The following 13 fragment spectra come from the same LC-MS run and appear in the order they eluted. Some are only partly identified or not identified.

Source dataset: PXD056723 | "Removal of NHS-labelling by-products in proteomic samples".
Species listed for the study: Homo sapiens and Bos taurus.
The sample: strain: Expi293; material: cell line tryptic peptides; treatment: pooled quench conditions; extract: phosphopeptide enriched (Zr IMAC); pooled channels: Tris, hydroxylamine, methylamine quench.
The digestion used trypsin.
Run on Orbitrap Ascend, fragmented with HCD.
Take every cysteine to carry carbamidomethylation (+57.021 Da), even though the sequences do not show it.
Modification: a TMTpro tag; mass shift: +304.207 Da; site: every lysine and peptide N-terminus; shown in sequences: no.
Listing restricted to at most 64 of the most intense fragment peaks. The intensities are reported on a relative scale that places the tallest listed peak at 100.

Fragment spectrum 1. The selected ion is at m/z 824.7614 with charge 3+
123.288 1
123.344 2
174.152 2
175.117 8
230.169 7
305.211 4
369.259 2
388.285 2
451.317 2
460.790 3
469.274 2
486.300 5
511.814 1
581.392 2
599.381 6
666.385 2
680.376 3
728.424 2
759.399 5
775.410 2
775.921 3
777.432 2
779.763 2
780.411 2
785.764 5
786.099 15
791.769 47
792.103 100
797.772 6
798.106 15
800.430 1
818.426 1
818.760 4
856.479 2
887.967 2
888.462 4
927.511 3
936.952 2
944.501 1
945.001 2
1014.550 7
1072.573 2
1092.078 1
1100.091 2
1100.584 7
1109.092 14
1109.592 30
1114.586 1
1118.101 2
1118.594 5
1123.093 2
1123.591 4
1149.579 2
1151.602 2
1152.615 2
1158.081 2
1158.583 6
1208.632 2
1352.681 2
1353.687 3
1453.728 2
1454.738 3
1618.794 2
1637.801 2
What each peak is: 175.117 y1+ +R, 486.300 y4+ +PTI, 599.381 y5+ +L, 728.424 y6+ +E, 856.479 y7+ +Q, 927.511 y8+ +A, 1014.550 y9+ +S, 1151.602 y10+ +H, 1208.632 y11+ +G, 1352.681 y13+ +GS, 1453.728 y14+ +T, 369.259 b1++ +K, 936.952 b12++, 469.274 y4-NH3+, 460.790 b3-H3PO4++, 680.376 b8-H3PO4++, 887.967 b12-H3PO4++, 944.501 b13-H3PO4++, 1100.091 b16-H3PO4++, 791.769 p-H3PO4+++, 818.426 p-H2O+++, 818.760 p-NH3+++, 305.211 cleaved tag, 792.103 p-H3PO4+++ iso1, 888.462 b12-H3PO4++ iso1, 945.001 b13-H3PO4++ iso1, 1100.584 b16-H3PO4++ iso1, 1152.615 y10+ iso1, 1353.687 y13+ iso1, 1454.738 y14+ iso1
Candidates, best first: {"KNS[Phospho]TGSGHSAQELPTIR with an M+1 precursor": "high, 98%"}
Mods: phosphorylation on S3; Monoisotopic mass: 2470.2826 Da; Share of listed intensity explained: 60%

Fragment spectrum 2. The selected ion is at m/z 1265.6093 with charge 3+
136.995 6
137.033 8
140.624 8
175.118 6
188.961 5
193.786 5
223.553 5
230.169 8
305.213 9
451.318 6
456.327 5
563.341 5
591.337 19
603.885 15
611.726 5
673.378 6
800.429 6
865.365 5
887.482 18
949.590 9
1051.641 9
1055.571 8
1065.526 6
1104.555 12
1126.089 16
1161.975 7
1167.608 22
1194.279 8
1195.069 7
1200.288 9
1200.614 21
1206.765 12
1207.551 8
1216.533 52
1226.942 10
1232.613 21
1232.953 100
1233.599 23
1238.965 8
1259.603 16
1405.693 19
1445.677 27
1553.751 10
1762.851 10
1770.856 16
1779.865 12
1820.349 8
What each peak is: 175.118 y1+ +R, 1104.555 y12+, 1233.599 y13+ +E, 1445.677 y15+ +PD, 591.337 b3+ +TGQ, 887.482 b6+ +PAQ, 1055.571 b8+ +PA, 1065.526 y22-H3PO4++, 1126.089 b20-H3PO4++, 563.341 a3+, 1232.613 p-H3PO4+++, 1259.603 p-NH3+++, 305.213 cleaved tag, 1232.953 p-H3PO4+++ iso1
Candidates, best first: {"TGQPAQPAPSAQQPPRPPAS[Phospho]PDEPSVAASSVGSSR with an M+1 precursor": "fairly high, 90%"}
Mods: phosphorylation on S20; Monoisotopic mass: 3792.8393 Da; Share of listed intensity explained: 45%

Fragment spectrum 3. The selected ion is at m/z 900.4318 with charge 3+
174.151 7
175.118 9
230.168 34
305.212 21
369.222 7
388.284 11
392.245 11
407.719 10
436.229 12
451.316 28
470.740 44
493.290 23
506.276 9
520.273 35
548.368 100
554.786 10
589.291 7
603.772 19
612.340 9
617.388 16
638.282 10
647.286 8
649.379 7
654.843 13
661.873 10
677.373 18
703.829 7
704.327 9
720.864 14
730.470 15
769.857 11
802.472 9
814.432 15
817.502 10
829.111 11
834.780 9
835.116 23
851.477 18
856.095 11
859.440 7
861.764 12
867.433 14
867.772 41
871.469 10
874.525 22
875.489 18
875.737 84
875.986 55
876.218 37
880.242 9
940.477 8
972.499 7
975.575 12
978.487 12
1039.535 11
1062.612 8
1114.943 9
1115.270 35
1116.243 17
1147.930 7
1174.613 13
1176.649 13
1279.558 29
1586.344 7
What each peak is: 451.316 y1+ +K, 548.368 y2+ +P, 972.499 y6+, 392.245 b1+ +S, 493.290 b2+ +T, 677.373 b4+ +PS, 814.432 b5+ +H, 407.719 b5++, 436.229 b6++ +G, 769.857 b12++, 617.388 y3-H3PO4+, 730.470 y4-H3PO4+, 817.502 y5-H3PO4+, 874.525 y6-H3PO4+, 975.575 y7-H3PO4+, 1062.612 y8-H3PO4+, 1176.649 y9-H3PO4+, 940.477 b7-H3PO4+, 470.740 b7-H3PO4++, 1039.535 b8-H3PO4+, 520.273 b8-H3PO4++, 603.772 b9-H2O++, 647.286 b10-H2O++, 703.829 b11-H2O++, 720.864 b12-H3PO4++, 649.379 a4+, 867.433 p-H3PO4+++, 305.212 cleaved tag, 704.327 b11-H2O++ iso1, 867.772 p-H3PO4+++ iso1
Candidates, best first: {"STPSHGS[Phospho]VSSLNSTGSLS[Phospho]PK with an M+1 precursor": "high, 99%"}
Mods: phosphorylation on S7 and phosphorylation on S18; Monoisotopic mass: 2697.2909 Da; Share of listed intensity explained: 50%

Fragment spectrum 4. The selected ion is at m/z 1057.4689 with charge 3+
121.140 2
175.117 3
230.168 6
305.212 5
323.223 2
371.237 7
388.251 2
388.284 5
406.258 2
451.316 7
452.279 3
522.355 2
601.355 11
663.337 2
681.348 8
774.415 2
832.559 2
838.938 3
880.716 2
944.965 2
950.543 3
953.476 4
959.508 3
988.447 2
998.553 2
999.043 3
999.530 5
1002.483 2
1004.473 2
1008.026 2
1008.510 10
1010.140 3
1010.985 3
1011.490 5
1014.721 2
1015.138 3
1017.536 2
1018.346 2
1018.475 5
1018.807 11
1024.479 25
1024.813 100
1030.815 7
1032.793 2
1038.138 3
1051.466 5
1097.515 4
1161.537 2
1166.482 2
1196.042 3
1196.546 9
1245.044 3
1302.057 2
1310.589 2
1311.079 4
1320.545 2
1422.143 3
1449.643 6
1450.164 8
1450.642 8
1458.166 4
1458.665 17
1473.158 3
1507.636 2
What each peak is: 451.316 y1+ +K, 601.355 y6++, 953.476 y12++, 1010.985 y13++ +D, 1161.537 y16++ +EGD, 1245.044 y17++ +S[Phospho], 452.279 b1+ +F, 681.348 b3+ +ND, 944.965 y12-NH3++, 1002.483 y13-NH3++, 1196.042 y17-H3PO4++, 1310.589 y19-H3PO4++, 663.337 b3-H2O+, 1166.482 b8-H3PO4+, 1024.479 p-H3PO4+++, 1051.466 p-NH3+++, 305.212 cleaved tag, 1011.490 y13++ iso1, 1024.813 p-H3PO4+++ iso1, 1196.546 y17-H3PO4++ iso1, 1311.079 y19-H3PO4++ iso1
Candidates, best first: {"FNDS[Phospho]EGDDTEETEDYRQFRK with an M+1 precursor": "fairly high, 90%"}
Mods: phosphorylation on S4; Monoisotopic mass: 3168.4170 Da; Share of listed intensity explained: 55%

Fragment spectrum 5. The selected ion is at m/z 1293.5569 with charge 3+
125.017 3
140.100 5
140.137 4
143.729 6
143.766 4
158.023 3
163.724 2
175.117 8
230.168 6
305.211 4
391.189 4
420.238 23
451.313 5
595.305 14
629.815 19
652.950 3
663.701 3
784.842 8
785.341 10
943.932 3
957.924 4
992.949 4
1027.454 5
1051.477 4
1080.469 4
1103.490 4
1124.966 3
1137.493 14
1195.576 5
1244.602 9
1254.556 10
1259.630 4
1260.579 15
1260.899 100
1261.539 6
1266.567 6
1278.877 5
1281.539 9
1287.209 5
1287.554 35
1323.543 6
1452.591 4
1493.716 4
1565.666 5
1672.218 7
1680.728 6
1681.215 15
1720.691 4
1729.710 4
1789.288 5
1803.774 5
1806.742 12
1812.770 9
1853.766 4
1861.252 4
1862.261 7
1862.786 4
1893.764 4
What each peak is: 175.117 y1+ +R, 391.189 y3+ +SE, 1080.469 y10+, 1137.493 y11+ +G, 1323.543 y13+ +GE, 1452.591 y14+ +E, 1806.742 y17+ +PQE, 1893.764 y18+ +S, 1261.539 y24++, 1565.666 y29++, 1729.710 y33++, 420.238 b1+ +N[Deamidated], 595.305 b9++, 784.842 b12++ +S[Phospho]PD, 992.949 b16++, 1680.728 y33-H3PO4++, 1720.691 y33-H2O++, 629.815 b10-H3PO4++, 1027.454 b17-H2O++, 1260.579 p-H3PO4+++, 1287.209 p-H2O+++, 1287.554 p-NH3+++, 305.211 cleaved tag, 785.341 b12++ iso1
Candidates, best first: {"N[Deamidated]GSPSLGRDS[Phospho]PDTMLASPQEEGEGPSSTTESSER with an M+1 precursor": "fairly high, 90%"}
Mods: deamidation on N1 and phosphorylation on S10; Monoisotopic mass: 3876.6805 Da; Share of listed intensity explained: 45%

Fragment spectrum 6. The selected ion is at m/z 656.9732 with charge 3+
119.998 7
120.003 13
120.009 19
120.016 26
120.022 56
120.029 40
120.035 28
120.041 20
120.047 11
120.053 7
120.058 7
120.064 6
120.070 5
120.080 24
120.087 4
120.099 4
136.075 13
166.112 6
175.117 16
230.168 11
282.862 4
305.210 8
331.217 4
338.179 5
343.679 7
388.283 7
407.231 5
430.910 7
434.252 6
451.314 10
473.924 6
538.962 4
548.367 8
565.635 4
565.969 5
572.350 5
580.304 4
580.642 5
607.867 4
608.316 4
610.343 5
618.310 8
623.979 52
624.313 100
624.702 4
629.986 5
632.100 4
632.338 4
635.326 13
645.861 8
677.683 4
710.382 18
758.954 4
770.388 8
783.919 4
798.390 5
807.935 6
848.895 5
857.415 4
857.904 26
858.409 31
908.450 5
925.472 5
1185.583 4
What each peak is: 175.117 y1+ +R, 331.217 y2+ +R, 166.112 y2++, 343.679 y5++ +PEE, 434.252 b1+ +E, 635.326 b3+ +SN, 798.390 b4+ +Y, 925.472 y8-H3PO4+, 770.388 a4+, 623.979 p-H3PO4+++, 120.080 imm F, 136.075 imm Y, 305.210 cleaved tag, 624.313 p-H3PO4+++ iso1
Candidates, best first: {"ESNYFGLS[Phospho]PEERR with an M+1 precursor": "medium, 75%", "none of these": "very low, 25%"}

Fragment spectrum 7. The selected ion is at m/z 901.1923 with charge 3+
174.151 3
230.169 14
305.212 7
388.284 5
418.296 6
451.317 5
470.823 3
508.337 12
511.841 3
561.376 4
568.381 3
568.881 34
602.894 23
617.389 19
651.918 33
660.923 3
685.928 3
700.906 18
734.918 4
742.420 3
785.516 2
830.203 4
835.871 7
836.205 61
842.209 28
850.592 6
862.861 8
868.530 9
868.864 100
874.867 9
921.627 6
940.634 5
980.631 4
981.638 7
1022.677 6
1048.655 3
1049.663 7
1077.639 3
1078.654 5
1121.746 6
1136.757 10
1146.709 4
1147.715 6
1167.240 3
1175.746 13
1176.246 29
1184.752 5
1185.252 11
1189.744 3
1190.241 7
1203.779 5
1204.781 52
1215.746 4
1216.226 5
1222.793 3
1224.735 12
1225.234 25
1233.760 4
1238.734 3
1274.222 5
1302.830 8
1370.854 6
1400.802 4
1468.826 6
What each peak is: 451.317 y1+ +K, 418.296 b1+ +I, 850.592 b2+ +K, 1121.746 b5+ +TLG, 561.376 b5++, 1222.793 b6+ +T, 1204.781 b6-H2O+, 602.894 b6-H2O++, 305.212 cleaved tag
Candidates, best first: {"IKTLGTGS[Phospho]FGRVMLVK with an M+2 precursor": "low, 50%", "IKTLGT[Phospho]GSFGRVMLVK with an M+2 precursor": "very low, 20%", "none of these": "very low, 30%"}
Same sequence; the site is what is uncertain.

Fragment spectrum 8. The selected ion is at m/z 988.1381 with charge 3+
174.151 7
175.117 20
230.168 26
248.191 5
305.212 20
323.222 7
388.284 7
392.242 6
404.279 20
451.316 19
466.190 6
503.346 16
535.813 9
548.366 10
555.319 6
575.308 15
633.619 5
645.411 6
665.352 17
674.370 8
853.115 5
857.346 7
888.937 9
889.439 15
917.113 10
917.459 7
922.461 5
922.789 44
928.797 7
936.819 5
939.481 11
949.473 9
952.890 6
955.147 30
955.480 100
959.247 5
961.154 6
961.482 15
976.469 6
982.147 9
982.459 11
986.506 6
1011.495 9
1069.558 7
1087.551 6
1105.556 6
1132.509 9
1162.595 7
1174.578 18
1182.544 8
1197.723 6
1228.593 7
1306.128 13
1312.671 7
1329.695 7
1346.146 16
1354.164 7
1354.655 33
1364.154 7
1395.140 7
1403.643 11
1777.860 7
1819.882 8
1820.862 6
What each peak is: 175.117 y1+ +R, 535.813 y6++, 1329.695 y9+ +GSD, 665.352 y9++, 888.937 y13++, 392.242 b1+ +S, 1403.643 b10+, 1312.671 y9-NH3+, 575.308 b3-H3PO4+, 674.370 b4-H3PO4+, 1087.551 b8-H3PO4+, 955.147 p-H3PO4+++, 305.212 cleaved tag, 889.439 y13++ iso1, 955.480 p-H3PO4+++ iso1
Candidates, best first: {"SNS[Phospho]VGIQDAFNDGSDSTFQKR with an M+1 precursor": "medium, 80%", "SNS[Phospho]VGIQDAFN[Deamidated]DGSDSTFQKR": "very low, 5%", "none of these": "very low, 15%"}
The extra dalton could be deamidation or an isotope peak.

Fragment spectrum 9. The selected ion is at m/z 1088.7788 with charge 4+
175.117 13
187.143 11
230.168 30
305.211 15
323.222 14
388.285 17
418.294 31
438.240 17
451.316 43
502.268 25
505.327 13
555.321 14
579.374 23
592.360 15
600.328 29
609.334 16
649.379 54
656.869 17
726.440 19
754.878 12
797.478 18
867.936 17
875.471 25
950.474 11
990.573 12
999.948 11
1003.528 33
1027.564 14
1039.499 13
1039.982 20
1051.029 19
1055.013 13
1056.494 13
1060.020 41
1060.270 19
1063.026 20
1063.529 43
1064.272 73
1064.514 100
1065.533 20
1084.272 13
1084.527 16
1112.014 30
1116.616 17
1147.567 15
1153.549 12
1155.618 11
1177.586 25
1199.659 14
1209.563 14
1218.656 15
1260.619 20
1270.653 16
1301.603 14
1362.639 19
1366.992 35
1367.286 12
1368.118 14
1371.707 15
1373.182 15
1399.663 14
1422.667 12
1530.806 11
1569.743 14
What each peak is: 451.316 y1+ +K, 579.374 y2+ +Q, 726.440 y3+ +F, 797.478 y4+ +A, 1027.564 y6+ +TE, 1155.618 y7+ +Q, 1270.653 y8+ +D, 1371.707 y9+ +T, 754.878 y10++ +H, 1112.014 y17++, 418.294 b1+ +L, 505.327 b2+ +S, 592.360 b3+ +S, 649.379 b4+ +G, 875.471 b6+ +PE, 1003.528 b7+ +Q, 1116.616 b8+ +I, 1530.806 b12+, 1177.586 b21++, 950.474 y14-H3PO4++, 1063.026 y17-H3PO4++, 1199.659 b9-H2O+, 1260.619 b23-H3PO4++, 1373.182 b25-H3PO4++, 1084.272 p-NH3++++, 305.211 cleaved tag, 1063.529 y17-H3PO4++ iso1, 1084.527 p-NH3++++ iso1
Candidates, best first: {"LSSGPEQITLEASSTEGHPGAPS[Phospho]PQHTDQTEAFQK with an M+1 precursor": "high, 98%"}
Mods: phosphorylation on S23; Monoisotopic mass: 4350.0938 Da; Share of listed intensity explained: 44%

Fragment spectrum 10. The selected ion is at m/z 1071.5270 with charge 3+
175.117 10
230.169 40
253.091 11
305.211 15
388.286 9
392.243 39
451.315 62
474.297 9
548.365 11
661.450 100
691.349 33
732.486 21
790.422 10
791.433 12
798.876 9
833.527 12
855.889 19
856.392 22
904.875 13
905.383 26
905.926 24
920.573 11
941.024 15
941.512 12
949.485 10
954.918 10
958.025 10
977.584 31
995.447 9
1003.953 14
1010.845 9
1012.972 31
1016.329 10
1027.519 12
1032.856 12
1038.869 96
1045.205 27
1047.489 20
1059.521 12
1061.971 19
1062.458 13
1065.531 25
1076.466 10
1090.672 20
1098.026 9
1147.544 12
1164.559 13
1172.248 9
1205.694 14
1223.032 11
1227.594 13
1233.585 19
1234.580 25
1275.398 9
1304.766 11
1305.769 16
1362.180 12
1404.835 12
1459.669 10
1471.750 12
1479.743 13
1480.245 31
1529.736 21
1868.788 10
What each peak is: 451.315 y1+ +K, 661.450 y3+ +PL, 732.486 y4+ +A, 833.527 y5+ +T, 920.573 y6+ +S, 977.584 y7+ +G, 1090.672 y8+ +L, 1205.694 y9+ +D, 1304.766 y10+ +V, 941.512 y15++, 392.243 b1+ +S, 691.349 b4+ +PSD, 790.422 b5+ +V, 1164.559 b9+, 905.383 b14++, 954.918 b15++ +V, 1362.180 y24-H3PO4++, 1233.585 b10-H3PO4+, 1459.669 b12-H3PO4+, 798.876 b13-H3PO4++, 856.392 b14-H3PO4++, 905.926 b15-H3PO4++, 995.447 b16-H2O++, 1012.972 b17-H3PO4++, 1098.026 b19-H3PO4++, 1227.594 b22-H3PO4++, 1038.869 p-H3PO4+++, 1065.531 p-H2O+++, 253.091 int(HD), 305.211 cleaved tag, 1234.580 b10-H3PO4+ iso1, 1305.769 y10+ iso1
Candidates, best first: {"SPSDVSASES[Phospho]PQ[Deamidated]HDVVDLGSTAPLK": "medium, 80%", "SPSDVSASES[Phospho]PQHDVVDLGSTAPLK with an M+1 precursor": "very low, 5%"}
The extra dalton could be deamidation or an isotope peak.

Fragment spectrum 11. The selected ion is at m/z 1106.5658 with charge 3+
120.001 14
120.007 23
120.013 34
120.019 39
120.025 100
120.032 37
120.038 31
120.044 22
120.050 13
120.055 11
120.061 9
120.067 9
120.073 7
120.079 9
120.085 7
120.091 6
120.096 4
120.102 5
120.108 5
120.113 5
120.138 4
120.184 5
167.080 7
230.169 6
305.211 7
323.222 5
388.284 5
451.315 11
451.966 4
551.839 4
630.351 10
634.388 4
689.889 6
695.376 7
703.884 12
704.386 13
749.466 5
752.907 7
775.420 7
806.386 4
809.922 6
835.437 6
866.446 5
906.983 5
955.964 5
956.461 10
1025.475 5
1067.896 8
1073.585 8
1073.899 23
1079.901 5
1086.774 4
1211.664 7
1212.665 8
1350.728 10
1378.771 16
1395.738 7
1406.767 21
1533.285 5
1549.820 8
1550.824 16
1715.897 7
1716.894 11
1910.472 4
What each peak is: 1211.664 y11+, 1395.738 y13+ +PS, 1549.820 y15+ +PG, 775.420 y15++, 955.964 y18++ +PPS[Phospho], 630.351 b9++, 1406.767 b10+ +F, 703.884 b10++, 809.922 y16-H3PO4++, 1715.897 y17-H3PO4+, 906.983 y18-H3PO4++, 695.376 b10-NH3++, 1378.771 a10+, 120.079 imm F, 305.211 cleaved tag, 704.386 b10++ iso1, 956.461 y18++ iso1, 1212.665 y11+ iso1, 1550.824 y15+ iso1, 1716.894 y17-H3PO4+ iso1
Candidates, best first: {"LRPQSAQSSFPPS[Phospho]PGPSPDVQLATLAQR with an M+1 precursor": "fairly high, 85%", "none of these": "very low, 15%"}
Mods: phosphorylation on S13; Monoisotopic mass: 3315.6937 Da; Share of listed intensity explained: 26%

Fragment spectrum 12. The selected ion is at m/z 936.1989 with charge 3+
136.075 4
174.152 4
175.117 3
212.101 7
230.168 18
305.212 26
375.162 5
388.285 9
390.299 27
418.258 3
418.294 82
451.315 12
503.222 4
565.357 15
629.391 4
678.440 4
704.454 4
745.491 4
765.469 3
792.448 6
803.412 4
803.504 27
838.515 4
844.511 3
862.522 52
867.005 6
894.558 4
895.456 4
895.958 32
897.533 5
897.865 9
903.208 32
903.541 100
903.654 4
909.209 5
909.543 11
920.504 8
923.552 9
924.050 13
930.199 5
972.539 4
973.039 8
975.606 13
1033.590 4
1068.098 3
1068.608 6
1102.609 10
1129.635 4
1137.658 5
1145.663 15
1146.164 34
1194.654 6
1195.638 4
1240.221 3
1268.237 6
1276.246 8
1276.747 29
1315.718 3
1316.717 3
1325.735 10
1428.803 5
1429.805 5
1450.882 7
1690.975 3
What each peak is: 451.315 y1+ +K, 565.357 y2+ +N, 678.440 y3+ +I, 765.469 y4+ +S, 862.522 y5+ +P, 975.606 y6+ +L, 704.454 y7++ +K, 803.504 y9++ +PT, 1194.654 y15++, 418.294 b1+ +I, 629.391 b3+ +PN, 792.448 b4+ +Y, 920.504 b5+ +Q, 1033.590 b6+ +L, 972.539 b11++, 844.511 y5-H2O+, 894.558 y11-H3PO4++, 1145.663 y15-H3PO4++, 1102.609 b7-H3PO4+, 867.005 b10-H3PO4++, 923.552 b11-H3PO4++, 390.299 a1+, 903.208 p-H3PO4+++, 212.101 int(PN), 375.162 int(PNY), 503.222 int(PNYQ), 136.075 imm Y, 305.212 cleaved tag, 903.541 p-H3PO4+++ iso1, 924.050 b11-H3PO4++ iso1, 973.039 b11++ iso1, 1146.164 y15-H3PO4++ iso1
Candidates, best first: {"IPNYQLS[Phospho]PTKLPSINK with an M+1 precursor": "high, 99%"}
Mods: phosphorylation on S7; Monoisotopic mass: 2804.6023 Da; Share of listed intensity explained: 71%

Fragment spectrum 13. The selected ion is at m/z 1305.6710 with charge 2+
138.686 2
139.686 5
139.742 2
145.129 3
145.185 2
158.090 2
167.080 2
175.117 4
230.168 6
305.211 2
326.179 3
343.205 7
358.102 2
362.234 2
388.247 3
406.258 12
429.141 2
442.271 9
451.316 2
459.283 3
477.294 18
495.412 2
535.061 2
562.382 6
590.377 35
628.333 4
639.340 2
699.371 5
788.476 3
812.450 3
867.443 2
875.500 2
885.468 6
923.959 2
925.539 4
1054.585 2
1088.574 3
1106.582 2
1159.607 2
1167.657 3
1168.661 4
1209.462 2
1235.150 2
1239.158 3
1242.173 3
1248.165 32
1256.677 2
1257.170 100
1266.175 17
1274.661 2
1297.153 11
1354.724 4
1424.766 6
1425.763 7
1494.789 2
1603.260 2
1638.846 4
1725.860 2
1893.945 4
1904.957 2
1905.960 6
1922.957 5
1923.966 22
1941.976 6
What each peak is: 175.117 y1+ +R, 343.205 y3+ +PA, 442.271 y4+ +V, 628.333 y6+ +GE, 699.371 y7+ +A, 812.450 y8+ +L, 925.539 y9+ +L, 1054.585 y10+ +E, 1167.657 y11+ +L, 1424.766 y14+ +AGE, 406.258 b1+ +T, 477.294 b2+ +A, 590.377 b3+ +L, 788.476 b5+ +PT, 875.500 b6+ +S, 158.090 y1-NH3+, 326.179 y3-NH3+, 1922.957 y20-H3PO4+, 459.283 b2-H2O+, 1088.574 b9-H3PO4+, 1159.607 b10-H3PO4+, 1893.945 b16-H2O+, 562.382 a3+, 1256.677 p-H3PO4++, 1297.153 p-NH3++, 305.211 cleaved tag, 1425.763 y14+ iso1
Candidates, best first: {"TALPTSGS[Phospho]SAGELELLAGEVPAR": "low, 45%", "TALPTSGSS[Phospho]AGELELLAGEVPAR": "low, 45%", "TALPTS[Phospho]GSSAGELELLAGEVPAR": "very low, 5%"}
Same sequence; the site is what is uncertain.